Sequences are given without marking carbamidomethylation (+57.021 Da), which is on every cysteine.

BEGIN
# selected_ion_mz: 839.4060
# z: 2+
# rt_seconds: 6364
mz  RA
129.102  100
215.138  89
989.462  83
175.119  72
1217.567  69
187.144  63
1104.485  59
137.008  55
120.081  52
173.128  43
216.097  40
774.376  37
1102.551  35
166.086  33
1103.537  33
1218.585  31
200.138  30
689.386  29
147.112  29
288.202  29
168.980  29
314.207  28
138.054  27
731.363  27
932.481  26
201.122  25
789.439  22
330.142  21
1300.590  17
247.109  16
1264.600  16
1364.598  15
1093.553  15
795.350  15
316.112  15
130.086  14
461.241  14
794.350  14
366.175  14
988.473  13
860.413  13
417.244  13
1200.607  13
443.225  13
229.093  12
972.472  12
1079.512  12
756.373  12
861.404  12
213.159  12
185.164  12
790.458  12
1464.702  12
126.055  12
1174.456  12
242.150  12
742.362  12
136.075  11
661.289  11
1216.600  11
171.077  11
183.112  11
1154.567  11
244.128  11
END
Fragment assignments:
b2 215.138
y8 989.462
y1 175.119
y10 1217.567
a2 187.144
y9 1104.485
b3 314.207
y6 731.363
y11 1364.598
int(EQ(deam)G) 316.112
b4 461.241
y7 860.413
y3 417.244
b4-18 443.225
Best candidate: TLVM(ox)LDEQ(deam)GEQLER (probable)
Modifications: oxidation on M4 and deamidation on Q8; Elemental formula: C69H116N18O28S; Error: +2.8 ppm; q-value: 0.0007; Residues whose order the peaks leave open: T1-L2, G9-Q11, L12-E13

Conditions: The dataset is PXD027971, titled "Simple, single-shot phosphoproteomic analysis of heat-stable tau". The study's record names Macaca mulatta and Rattus norvegicus. Experimental condition: material: dorsolateral prefrontal cortex; time: 15.5 years of age; age group: young; extract: heat-stable fraction, total lysate (unenriched). Cleaved with trypsin. Run on Q Exactive.